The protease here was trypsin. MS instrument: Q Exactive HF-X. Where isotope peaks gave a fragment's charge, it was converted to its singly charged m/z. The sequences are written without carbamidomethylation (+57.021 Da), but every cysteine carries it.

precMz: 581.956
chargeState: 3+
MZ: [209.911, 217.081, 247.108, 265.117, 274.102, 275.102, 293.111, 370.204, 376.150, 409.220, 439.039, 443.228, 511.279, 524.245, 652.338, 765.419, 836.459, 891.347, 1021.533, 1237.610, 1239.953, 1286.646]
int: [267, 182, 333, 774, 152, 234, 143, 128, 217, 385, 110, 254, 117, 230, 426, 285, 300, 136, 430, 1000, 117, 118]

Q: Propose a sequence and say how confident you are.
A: EYTISEGGAAIKDSFR
How sure: high

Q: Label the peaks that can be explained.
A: 1237.610 y12, 265.117 a2, 1021.533 y10, 652.338 y5, 409.220 y3, 836.459 y7, 765.419 y6, 275.102 b2-H2O, 524.245 y4, 376.150 b3-H2O, 217.081 int. SE, 274.102 int. SEG, 293.111 b2, 511.279 y10^2

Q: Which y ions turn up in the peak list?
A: y3, y4, y5, y6, y7, y10 and y12.